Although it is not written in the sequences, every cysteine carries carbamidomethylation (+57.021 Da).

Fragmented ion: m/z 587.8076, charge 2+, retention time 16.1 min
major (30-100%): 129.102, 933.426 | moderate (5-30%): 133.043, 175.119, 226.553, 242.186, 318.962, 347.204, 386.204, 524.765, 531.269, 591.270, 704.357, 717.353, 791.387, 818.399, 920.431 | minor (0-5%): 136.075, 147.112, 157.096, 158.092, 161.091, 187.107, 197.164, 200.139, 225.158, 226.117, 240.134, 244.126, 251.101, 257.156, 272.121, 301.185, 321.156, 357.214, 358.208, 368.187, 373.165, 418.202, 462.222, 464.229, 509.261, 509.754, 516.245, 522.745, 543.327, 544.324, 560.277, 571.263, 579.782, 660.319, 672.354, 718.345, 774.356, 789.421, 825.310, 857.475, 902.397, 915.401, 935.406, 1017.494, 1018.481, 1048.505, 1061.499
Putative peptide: LKDTGEINER
Confidence: 99%
Alternative assignments: none close
Modifications: none
Chemical formula: C48H83N15O19
Monoisotopic mass: 1173.5990 Da
Precursor error: +1.4 ppm
Matched intensity: 27%
Bond coverage: 6 of 9
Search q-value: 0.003
Species: Fervidobacterium pennivorans
Neutral mass: 1173.601 Da
Order not fixed by the main ion series: G5-I7, N8-E9
Assigned peaks:
* 933.426 = y8
* 818.399 = y7
* 531.269 = y9++
* 175.119 = y1
* 717.353 = y6
* 242.186 = b2
* 158.092 = y1-NH3
* 357.214 = b3
* 225.158 = b2-NH3
* 418.202 = y3

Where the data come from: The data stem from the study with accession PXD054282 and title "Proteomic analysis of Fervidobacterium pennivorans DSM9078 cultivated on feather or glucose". Taxon: Fervidobacterium pennivorans DSM 9078. Cleaved with trypsin. For these measurements the instrument was Orbitrap Exploris 480.